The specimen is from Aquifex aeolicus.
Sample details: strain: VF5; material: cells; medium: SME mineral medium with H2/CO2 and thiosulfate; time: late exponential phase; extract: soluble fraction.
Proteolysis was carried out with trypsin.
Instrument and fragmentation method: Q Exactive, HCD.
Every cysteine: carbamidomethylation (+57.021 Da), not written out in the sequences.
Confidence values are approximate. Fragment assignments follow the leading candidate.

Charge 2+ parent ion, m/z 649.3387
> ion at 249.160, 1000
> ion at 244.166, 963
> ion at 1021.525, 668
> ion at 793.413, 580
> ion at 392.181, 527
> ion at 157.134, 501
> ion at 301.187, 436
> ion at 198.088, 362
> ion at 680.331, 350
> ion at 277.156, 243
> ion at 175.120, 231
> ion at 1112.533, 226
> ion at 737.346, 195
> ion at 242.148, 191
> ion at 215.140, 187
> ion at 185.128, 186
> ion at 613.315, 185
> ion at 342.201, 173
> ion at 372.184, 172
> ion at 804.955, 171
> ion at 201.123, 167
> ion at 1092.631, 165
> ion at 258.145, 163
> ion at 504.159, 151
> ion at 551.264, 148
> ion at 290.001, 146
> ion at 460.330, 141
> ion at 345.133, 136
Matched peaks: 244.166 [y2 +PK] | 680.331 [y6] | 793.413 [y7 +L] | 1021.525 [y9 +DI] | 277.156 [b2 +YI] | 392.181 [b3 +D] | 249.160 [a2]
Proposed peptide: YIDILGTYDPK
Probability: 0.98
Alternatives: none close
PTMs: none; Formula: C61H92N12O19; Precursor error: +2.1 ppm; Intensity explained: 49%; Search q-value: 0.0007; Protein match: Small ribosomal subunit protein bS16 (rpsP, O66523); Location: 33-43; Organism: Aquifex aeolicus; Order not fixed by the main ion series: Y1-I2, G6-D9, P10-K11